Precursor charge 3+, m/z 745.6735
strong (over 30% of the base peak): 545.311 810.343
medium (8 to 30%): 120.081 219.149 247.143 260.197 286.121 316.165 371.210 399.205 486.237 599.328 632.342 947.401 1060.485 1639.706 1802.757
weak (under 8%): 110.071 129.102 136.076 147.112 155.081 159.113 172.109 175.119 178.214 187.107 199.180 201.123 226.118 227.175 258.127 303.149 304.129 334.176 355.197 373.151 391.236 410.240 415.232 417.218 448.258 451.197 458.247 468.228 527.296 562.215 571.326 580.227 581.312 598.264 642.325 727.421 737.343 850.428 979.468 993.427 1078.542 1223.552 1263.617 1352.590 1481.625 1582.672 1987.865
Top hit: FVSVYGTEEYLHPDMYER
Conf.: 99%
Other possibilities: none
Mods: none; Formula: C102H143N23O32S; Calculated mass: 2233.9990 Da; Mass error: -0.2 ppm; Matched intensity: 38%; Measured neutral mass: 2233.999 Da
Marked peaks:
m/z 175.119: y1
m/z 598.264: y4
m/z 810.343: y6
m/z 947.401: y7
m/z 1060.485: y8
m/z 1223.552: y9
m/z 1352.590: y10
m/z 1481.625: y11
m/z 1582.672: y12
m/z 1639.706: y13
m/z 1802.757: y14
m/z 247.143: b2
m/z 334.176: b3
m/z 316.165: b3-H2O
m/z 415.232: b4-H2O
m/z 219.149: a2
m/z 110.071: imm. H
m/z 120.081: imm. F
m/z 136.076: imm. Y

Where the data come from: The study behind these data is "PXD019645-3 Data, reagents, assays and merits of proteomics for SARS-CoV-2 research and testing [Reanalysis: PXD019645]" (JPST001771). Sample details: material: cells. The sample was digested using trypsin. The measurements were made on Orbitrap Fusion Lumos.